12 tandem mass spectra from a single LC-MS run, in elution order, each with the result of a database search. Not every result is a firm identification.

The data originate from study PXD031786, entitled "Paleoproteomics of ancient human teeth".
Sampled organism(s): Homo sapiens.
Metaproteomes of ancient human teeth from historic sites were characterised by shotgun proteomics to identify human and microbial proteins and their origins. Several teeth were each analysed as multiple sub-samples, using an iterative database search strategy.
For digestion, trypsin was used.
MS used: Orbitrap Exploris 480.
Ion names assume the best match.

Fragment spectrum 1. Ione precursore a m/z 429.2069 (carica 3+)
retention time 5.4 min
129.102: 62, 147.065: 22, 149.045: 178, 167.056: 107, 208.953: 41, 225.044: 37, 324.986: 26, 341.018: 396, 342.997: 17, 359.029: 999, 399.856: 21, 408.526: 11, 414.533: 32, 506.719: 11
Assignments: no assignments
Peptide call: not identified
Observed mass: 1284.599 Da

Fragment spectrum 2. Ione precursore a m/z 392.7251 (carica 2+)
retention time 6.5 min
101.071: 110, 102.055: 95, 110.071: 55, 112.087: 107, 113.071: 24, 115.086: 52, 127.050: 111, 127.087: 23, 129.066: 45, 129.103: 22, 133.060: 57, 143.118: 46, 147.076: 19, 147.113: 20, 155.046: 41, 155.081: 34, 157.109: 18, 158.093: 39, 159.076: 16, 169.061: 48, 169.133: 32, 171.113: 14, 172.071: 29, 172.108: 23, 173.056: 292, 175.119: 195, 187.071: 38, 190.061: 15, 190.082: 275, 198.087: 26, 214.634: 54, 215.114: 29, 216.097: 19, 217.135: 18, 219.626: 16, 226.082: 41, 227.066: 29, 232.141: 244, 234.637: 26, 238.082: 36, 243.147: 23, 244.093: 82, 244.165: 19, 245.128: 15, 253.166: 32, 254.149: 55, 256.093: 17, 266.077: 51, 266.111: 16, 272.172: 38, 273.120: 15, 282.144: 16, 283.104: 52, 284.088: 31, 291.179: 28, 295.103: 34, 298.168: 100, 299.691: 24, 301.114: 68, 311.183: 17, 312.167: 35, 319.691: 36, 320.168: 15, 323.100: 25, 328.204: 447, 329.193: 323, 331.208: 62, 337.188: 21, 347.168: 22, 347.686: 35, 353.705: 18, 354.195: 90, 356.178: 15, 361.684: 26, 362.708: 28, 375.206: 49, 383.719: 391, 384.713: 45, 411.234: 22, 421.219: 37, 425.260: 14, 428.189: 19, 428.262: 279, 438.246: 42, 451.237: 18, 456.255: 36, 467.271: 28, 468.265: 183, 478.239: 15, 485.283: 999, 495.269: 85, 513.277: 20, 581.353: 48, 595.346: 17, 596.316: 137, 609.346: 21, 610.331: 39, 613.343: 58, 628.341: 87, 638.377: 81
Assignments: no assignments
Peptide call: no confident match
Observed mass: 783.436 Da
Some peaks fit a peptide that may have been co-isolated: GDQGPVGR [z=2] - 173.06 -> b2, 175.12 -> y1, 232.14 -> y2, 301.11 -> b3, 331.21 -> y3, 428.26 -> y4, 485.28 -> y5, 613.34 -> y6

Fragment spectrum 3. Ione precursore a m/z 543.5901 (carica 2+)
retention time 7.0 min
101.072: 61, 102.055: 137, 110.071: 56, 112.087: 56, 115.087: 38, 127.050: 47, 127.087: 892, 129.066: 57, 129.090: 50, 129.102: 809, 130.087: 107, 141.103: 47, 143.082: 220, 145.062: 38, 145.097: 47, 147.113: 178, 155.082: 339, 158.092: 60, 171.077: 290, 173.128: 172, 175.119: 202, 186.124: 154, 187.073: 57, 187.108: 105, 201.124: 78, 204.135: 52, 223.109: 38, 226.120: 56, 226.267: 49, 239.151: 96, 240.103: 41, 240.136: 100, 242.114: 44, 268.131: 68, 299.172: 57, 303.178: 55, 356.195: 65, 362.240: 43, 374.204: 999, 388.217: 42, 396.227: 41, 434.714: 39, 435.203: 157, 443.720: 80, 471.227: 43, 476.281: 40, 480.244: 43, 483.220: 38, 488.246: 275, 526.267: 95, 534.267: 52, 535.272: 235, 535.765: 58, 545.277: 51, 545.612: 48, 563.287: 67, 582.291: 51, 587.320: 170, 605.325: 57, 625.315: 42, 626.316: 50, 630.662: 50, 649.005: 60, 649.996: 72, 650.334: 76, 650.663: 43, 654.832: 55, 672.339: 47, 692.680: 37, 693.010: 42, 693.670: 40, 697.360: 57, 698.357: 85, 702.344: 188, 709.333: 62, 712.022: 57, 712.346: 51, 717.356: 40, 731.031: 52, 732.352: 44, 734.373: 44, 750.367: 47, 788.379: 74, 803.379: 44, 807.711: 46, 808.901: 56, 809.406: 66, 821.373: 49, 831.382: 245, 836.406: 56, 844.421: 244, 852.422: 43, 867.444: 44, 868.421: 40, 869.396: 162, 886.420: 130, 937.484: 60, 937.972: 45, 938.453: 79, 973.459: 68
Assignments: no assignments
Peptide call: unassigned
Observed mass: 1085.166 Da

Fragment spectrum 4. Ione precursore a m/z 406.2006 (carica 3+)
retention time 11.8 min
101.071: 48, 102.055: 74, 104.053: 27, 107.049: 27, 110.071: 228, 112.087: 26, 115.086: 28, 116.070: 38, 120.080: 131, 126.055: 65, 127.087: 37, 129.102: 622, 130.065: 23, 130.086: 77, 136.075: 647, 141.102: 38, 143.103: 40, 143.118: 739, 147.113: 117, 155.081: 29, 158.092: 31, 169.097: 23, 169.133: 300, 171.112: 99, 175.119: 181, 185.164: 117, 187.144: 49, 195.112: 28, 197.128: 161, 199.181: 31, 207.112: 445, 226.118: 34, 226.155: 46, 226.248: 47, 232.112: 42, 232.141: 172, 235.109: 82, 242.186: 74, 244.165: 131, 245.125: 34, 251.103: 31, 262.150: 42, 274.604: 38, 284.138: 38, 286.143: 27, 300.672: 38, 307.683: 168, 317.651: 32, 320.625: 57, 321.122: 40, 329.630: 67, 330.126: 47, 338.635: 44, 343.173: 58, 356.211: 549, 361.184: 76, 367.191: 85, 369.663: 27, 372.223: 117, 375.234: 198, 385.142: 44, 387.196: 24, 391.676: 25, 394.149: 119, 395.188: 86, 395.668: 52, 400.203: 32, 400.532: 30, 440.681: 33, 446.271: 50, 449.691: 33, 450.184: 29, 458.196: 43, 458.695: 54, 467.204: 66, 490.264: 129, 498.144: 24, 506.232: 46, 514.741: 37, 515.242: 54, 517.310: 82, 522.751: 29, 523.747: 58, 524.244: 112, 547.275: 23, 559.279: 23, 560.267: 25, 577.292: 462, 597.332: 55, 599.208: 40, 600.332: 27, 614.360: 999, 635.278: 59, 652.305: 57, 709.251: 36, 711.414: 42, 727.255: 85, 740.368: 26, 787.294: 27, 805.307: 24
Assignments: no assignments
Peptide call: not identified
Observed mass: 1215.580 Da

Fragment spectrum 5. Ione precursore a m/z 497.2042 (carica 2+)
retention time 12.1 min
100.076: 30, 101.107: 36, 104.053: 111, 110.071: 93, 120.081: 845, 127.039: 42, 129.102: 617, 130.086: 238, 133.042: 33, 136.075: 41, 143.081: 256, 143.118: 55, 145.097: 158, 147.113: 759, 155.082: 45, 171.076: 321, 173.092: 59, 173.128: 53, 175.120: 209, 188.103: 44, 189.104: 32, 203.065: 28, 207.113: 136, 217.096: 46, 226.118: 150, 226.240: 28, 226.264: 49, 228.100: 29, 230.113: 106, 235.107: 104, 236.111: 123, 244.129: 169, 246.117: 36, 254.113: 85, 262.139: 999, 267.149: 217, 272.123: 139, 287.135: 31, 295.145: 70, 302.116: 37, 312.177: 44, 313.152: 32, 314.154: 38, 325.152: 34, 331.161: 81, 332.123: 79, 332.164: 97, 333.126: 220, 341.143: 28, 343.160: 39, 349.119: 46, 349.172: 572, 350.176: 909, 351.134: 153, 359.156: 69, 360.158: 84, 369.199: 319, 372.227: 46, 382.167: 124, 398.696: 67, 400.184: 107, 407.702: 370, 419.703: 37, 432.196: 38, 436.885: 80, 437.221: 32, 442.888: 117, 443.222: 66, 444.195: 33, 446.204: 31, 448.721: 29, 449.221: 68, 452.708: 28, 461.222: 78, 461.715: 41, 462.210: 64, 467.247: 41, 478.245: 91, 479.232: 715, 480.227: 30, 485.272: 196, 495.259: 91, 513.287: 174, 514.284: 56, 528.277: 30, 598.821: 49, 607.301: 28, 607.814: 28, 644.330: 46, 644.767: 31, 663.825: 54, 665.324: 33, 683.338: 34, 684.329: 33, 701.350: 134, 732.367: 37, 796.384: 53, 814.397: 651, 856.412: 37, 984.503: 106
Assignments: no assignments
Peptide call: no confident match
Observed mass: 992.394 Da

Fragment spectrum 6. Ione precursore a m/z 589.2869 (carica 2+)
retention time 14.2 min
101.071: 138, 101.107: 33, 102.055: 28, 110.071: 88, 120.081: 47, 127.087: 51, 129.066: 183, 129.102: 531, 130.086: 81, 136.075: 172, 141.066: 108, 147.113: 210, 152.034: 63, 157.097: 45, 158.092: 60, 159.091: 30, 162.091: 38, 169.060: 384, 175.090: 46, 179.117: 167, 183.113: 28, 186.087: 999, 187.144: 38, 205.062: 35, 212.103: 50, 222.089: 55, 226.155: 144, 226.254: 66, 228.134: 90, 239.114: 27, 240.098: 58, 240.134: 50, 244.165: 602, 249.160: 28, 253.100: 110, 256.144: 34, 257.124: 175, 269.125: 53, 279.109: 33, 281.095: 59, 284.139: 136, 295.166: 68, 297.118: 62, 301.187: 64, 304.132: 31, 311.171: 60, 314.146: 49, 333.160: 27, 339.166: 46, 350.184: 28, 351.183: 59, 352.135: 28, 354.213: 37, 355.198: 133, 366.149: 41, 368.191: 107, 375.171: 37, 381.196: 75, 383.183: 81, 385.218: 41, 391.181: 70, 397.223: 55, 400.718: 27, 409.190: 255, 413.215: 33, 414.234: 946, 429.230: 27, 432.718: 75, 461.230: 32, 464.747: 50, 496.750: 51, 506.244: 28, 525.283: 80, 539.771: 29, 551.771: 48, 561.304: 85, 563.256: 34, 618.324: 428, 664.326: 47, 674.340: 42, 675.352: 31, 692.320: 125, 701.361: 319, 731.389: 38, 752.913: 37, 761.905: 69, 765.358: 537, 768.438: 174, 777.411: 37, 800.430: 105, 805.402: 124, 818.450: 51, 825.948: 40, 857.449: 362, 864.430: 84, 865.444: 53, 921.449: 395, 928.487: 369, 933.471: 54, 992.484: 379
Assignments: no assignments
Peptide call: no confident match
Observed mass: 1176.559 Da

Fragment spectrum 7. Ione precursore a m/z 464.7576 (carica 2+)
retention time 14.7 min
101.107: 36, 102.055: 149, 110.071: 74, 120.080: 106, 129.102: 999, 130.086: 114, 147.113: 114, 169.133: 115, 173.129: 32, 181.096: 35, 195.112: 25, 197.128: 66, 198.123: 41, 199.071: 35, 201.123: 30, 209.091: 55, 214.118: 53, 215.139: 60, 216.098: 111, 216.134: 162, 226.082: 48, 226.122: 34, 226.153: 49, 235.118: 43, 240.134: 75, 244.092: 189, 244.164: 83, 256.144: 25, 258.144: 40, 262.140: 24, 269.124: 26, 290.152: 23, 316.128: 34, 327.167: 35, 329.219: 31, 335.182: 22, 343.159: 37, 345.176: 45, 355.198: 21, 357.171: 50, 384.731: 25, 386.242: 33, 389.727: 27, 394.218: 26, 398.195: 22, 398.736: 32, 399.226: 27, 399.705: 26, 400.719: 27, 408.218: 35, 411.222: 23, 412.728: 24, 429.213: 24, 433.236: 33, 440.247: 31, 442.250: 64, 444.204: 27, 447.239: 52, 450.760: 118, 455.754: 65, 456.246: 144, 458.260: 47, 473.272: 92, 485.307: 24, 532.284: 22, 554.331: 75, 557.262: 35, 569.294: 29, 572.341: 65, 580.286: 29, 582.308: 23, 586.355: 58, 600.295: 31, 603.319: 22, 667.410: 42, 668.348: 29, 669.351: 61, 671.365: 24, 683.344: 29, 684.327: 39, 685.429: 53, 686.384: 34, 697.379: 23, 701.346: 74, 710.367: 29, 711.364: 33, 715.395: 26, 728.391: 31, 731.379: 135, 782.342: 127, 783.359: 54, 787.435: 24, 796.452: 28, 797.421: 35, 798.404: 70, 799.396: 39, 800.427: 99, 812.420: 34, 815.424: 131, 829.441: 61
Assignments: 147.11 -> y1, 386.24 -> y4, 473.27 -> y5, 671.37 -> y7, 800.43 -> y8, 400.72 -> y8^2+, 258.14 -> b2, 456.25 -> b4, 711.36 -> b7, 129.10 -> y1-H2O, 130.09 -> y1-NH3, 201.12 -> y2-NH3, 240.13 -> b2-H2O, 101.11 -> a1, 455.75 -> p-H2O^2+, 102.06 -> Imm-E
Peptide call: KETPSAPAK (prob. 55%)
Observed mass: 927.501 Da

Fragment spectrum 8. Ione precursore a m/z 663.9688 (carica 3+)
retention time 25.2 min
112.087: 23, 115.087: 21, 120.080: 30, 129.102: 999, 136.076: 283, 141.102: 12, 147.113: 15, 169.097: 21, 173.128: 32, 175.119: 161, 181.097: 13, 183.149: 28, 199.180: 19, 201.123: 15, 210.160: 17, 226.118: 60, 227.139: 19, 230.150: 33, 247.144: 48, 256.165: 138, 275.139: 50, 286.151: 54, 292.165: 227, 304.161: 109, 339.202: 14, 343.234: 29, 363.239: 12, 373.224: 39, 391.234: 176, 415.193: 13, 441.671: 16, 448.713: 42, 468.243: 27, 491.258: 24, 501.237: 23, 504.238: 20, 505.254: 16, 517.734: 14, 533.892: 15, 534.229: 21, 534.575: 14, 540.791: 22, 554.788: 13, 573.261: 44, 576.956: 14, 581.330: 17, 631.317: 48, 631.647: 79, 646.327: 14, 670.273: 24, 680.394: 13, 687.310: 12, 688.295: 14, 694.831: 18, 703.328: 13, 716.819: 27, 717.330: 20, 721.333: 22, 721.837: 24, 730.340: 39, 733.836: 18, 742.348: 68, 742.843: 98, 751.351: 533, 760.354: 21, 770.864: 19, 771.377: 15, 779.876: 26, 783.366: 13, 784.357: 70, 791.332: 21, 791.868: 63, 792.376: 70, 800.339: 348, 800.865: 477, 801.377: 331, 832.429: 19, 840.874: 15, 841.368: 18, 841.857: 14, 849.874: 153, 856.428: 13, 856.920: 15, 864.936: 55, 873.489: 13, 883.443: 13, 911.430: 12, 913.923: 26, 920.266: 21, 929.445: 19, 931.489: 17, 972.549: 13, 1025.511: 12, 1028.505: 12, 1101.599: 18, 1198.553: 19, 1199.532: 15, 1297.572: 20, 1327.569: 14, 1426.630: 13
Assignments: no assignments
Peptide call: no reliable match
Observed mass: 1988.885 Da

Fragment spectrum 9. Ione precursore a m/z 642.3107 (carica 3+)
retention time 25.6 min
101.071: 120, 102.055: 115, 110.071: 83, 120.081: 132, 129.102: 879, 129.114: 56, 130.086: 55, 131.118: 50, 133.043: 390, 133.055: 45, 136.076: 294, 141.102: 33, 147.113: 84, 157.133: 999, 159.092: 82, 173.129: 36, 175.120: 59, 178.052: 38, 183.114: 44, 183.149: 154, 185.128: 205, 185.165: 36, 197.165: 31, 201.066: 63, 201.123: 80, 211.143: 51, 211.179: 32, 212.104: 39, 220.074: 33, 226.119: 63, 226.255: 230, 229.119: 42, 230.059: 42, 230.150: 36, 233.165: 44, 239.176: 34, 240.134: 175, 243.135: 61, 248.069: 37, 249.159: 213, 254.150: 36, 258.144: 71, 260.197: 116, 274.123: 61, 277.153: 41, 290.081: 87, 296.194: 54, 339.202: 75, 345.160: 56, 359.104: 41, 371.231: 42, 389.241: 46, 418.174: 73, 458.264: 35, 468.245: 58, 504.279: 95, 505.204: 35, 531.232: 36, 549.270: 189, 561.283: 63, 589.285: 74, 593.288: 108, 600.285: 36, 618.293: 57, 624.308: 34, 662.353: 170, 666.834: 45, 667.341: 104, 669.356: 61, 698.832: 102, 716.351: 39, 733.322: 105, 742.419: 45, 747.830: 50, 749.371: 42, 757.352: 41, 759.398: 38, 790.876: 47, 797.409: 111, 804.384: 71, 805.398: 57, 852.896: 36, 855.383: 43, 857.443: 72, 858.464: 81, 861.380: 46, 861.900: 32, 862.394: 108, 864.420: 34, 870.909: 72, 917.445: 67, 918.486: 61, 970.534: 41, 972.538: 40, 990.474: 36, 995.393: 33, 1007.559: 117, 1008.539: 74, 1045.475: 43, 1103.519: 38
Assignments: no assignments
Peptide call: unknown
Observed mass: 1923.910 Da

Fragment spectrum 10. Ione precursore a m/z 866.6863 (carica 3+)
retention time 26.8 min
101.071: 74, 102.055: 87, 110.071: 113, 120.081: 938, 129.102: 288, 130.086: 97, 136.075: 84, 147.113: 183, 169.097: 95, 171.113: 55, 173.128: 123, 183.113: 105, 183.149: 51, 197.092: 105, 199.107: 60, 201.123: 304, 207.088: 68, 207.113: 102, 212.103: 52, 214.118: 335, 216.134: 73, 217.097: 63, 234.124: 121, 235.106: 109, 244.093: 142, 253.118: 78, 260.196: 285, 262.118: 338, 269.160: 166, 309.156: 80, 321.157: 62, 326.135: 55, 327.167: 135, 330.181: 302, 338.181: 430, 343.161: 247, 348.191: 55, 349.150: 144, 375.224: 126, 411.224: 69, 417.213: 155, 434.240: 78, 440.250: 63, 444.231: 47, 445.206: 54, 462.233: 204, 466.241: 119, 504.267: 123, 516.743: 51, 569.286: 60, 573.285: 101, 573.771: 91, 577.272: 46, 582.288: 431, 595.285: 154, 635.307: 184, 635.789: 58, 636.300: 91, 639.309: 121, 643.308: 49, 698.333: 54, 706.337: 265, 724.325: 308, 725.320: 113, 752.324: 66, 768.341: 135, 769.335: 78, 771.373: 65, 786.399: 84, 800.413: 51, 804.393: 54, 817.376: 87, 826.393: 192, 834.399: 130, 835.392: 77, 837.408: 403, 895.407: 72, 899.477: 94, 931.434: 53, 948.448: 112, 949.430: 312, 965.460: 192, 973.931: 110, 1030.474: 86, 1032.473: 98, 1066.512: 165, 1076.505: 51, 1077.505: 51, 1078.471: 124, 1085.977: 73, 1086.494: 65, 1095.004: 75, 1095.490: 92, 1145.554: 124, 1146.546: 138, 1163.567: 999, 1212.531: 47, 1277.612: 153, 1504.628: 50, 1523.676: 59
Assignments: no assignments
Peptide call: not identified
Observed mass: 2597.037 Da

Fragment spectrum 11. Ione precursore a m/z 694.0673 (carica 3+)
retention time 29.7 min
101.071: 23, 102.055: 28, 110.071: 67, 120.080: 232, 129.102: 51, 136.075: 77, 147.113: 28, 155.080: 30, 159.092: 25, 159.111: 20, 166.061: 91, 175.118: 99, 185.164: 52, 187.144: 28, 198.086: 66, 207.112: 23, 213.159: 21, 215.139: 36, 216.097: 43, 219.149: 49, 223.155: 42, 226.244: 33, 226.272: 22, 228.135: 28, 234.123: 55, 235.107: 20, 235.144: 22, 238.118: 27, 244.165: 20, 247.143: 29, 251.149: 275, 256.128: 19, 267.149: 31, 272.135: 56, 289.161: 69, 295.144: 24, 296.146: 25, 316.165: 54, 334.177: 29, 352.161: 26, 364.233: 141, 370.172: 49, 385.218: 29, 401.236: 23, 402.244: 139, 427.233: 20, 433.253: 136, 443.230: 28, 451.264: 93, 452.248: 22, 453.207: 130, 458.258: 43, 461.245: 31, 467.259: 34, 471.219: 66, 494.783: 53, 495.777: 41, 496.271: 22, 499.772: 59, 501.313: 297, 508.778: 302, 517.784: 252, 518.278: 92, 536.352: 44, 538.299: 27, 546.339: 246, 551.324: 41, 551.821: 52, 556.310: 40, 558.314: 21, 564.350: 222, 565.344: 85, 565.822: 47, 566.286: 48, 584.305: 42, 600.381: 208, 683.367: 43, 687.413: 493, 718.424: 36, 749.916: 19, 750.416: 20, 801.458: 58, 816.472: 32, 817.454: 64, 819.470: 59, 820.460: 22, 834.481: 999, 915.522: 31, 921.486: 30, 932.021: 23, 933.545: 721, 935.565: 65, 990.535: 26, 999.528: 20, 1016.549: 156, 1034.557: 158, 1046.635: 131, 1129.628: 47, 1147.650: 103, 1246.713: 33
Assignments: no assignments
Peptide call: unassigned
Observed mass: 2079.180 Da

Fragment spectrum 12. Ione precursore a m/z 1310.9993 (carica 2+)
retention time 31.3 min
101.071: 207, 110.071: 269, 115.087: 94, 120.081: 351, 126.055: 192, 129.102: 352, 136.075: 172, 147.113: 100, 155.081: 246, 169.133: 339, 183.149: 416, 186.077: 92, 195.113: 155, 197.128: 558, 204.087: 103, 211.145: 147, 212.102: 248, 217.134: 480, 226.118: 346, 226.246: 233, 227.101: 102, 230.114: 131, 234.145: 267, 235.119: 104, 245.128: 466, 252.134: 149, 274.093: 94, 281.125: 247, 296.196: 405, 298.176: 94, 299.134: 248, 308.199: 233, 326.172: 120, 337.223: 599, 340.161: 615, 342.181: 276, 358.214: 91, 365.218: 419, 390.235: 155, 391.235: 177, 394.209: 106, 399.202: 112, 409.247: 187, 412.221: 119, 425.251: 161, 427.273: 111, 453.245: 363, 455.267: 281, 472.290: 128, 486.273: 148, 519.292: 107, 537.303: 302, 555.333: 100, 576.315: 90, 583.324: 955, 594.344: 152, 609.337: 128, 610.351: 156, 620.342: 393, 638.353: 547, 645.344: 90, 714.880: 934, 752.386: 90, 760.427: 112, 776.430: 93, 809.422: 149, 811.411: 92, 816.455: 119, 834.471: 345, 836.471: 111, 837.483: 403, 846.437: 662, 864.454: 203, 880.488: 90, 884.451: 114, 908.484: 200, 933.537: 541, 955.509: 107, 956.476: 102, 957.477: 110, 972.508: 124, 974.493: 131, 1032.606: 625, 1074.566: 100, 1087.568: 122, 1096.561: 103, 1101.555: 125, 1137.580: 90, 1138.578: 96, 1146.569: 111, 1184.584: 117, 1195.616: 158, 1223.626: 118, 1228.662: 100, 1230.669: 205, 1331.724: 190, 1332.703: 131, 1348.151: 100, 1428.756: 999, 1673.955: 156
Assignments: no assignments
Peptide call: none found
Observed mass: 2619.984 Da